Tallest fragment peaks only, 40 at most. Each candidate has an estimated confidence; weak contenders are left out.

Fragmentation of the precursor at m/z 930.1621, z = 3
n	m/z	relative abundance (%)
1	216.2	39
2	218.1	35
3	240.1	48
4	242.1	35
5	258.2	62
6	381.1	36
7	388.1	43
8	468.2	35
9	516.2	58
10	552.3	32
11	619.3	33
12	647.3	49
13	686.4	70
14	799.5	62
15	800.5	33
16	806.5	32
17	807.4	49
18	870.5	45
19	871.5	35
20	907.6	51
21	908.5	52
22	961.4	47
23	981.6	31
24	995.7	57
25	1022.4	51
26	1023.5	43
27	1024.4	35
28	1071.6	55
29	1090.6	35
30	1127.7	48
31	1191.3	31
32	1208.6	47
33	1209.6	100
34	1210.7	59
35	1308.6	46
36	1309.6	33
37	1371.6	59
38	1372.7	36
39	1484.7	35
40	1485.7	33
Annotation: 388.1: y3 +LQK, 516.2: y4 +Q, 686.4: y6 +GI, 799.5: y7 +L, 870.5: y8 +A, 1127.7: y10 +EQ, 1371.6: y12 +ED, 1484.7: y13 +I, 807.4: y14++ +K, 1071.6: y19++, 258.2: b2 +KE, 647.3: b5 +FEI, 961.4: b8 +SNL, 995.7: b17++, 240.1: b2-H2O, 800.5: y7 isotope, 1372.7: y12 isotope, 1485.7: y13 isotope
Suggested sequence: KEFEISNLQSKIEDEQALGIQLQK
Match probability: 0.99
Modifications: none | Elemental formula: C122H202N32O42 | Precursor mass error: -0.3 ppm | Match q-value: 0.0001 | Organism: Homo sapiens | Residues the ladder does not order: K1-E2, F3-I5, S6-L8, Q9-S10, E13-D14, E15-Q16, G19-I20, L22-K24

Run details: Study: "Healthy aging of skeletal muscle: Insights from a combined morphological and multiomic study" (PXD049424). The sample is from Homo sapiens. The sample: material: skeletal muscle biopsy; clinical group: healthy (no neuromuscular disorder); extract: whole tissue protein lysate, tryptic digest. enzyme=trypsin. Fragment spectra were generated by HCD and measured on Orbitrap Fusion Lumos. Fragment masses are of low resolution, good to about 0.5 m/z.